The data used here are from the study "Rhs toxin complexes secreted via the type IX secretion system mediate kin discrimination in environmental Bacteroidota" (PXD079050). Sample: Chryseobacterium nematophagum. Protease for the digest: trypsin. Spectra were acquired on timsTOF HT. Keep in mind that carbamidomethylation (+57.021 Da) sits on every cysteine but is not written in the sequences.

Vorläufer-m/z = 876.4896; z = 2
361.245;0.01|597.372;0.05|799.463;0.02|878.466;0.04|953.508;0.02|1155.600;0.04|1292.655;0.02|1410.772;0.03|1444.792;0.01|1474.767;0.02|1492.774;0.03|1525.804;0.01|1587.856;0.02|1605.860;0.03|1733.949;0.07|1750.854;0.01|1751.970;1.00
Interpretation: LLN(deam)SITRPGSDHVTLK (98%)
Modifications: deamidation on N3; Molecular formula: C76H130N22O25; Mass error: +3.9 ppm; Matched intensity: 91%; Bonds covered: 8 of 15; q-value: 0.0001; Residues whose order the peaks leave open: S4-R7, P8-D11
Fragment matches:
- p+, 1751.970
- y5+, 597.372
- b11+, 1155.600
- y13+, 1410.772
- b14+, 1492.774
- b15+, 1605.860
- b7+, 799.463
- b14-H2O+, 1474.767
- b15-H2O+, 1587.856
- b12+, 1292.655
- y9+, 953.508
- y14+, 1525.804
- y3+, 361.245